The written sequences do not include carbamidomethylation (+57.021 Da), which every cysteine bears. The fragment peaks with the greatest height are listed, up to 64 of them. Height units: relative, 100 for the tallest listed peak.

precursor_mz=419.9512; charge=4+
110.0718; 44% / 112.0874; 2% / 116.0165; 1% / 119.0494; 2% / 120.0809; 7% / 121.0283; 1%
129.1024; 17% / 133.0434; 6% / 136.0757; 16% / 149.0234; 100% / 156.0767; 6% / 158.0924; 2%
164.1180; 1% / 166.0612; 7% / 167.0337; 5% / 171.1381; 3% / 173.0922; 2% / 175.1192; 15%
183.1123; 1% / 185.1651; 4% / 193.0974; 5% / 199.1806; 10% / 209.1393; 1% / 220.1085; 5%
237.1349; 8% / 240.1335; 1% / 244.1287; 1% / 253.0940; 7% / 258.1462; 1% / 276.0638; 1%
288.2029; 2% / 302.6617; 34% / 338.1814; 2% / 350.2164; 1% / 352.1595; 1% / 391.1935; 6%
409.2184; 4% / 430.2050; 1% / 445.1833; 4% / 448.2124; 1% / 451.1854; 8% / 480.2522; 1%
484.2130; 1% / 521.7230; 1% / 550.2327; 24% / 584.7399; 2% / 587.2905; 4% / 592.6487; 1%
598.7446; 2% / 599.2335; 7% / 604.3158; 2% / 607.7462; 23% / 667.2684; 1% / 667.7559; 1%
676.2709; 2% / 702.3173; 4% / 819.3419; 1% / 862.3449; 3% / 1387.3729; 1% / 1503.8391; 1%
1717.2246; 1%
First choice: LIVHN(deam)GYCDGRSER
ID confidence: 0.99
Modifications: deamidation on N5 | Formula: C69H109N23O24S | Precursor error: +1.2 ppm | Share of listed intensity explained: 56% | Cleavages seen: 8 of 13
Labelled peaks:
ion	m/z
H immonium	110.0718
R-NH3 immonium	112.0874
C(cam) immonium	133.0434
Y immonium	136.0757
y1-NH3	158.0924
y1	175.1192
a2	199.1806
int VH-CO	209.1393
int VH	237.1349
int HN(deam)	253.0940
int CD	276.0638
y5 2+	302.6617
int IVH	350.2164
int VHN(deam)	352.1595
y3	391.1935
int GRSE	430.2050
y11 3+	451.1854
y12 3+	484.2130
y8 2+	521.7230
y9 2+	550.2327
y5-NH3	587.2905
y10-H2O 2+	598.7446
y10-NH3 2+	599.2335
y5	604.3158
y10 2+	607.7462
y11-H2O 2+	667.2684
y11-NH3 2+	667.7559
y11 2+	676.2709
y6-NH3	702.3173
y7-NH3	862.3449

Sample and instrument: Material from Homo sapiens was analysed. Sample details: material: peripheral blood mononuclear cells; treatment: inflammatory stimulation; extract: cytoplasmic protein fraction; method: Q Exactive, shotgun LC-MS/MS. The sample was digested using trypsin. Precursor fragmentation: HCD.